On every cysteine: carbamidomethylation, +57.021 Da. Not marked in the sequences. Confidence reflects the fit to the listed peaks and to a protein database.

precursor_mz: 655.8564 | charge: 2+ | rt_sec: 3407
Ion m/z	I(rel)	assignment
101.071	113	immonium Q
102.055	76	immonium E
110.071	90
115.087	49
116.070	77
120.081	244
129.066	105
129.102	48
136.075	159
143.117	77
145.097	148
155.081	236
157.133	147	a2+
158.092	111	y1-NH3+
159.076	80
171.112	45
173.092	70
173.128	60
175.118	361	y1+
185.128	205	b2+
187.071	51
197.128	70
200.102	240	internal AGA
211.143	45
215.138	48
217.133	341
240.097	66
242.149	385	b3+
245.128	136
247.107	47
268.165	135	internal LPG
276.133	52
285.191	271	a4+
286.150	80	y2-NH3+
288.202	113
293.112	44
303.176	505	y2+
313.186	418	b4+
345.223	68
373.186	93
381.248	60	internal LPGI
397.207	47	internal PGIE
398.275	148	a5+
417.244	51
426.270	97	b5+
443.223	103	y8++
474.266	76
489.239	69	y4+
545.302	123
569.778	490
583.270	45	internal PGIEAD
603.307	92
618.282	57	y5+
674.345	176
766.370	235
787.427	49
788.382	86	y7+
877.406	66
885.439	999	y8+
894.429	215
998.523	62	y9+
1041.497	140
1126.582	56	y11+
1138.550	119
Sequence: IAGALPGIEADQR (high)
PTMs: none
Monoisotopic mass: 1309.6990 Da
Explained intensity: 52%
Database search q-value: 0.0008
Observed mass: 1309.698 Da
Stretches of unproven order: I1-A2, G7-I8, A10-D11

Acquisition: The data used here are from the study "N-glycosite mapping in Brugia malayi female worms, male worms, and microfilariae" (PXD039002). Source organism: Brugia malayi. Sample details: material: microfilariae; time: microfilariae; treatment: PNGase F deglycosylation in 18O water; extract: total tryptic peptides (no enrichment). The protease here was trypsin. Run on Q Exactive, fragmented with HCD.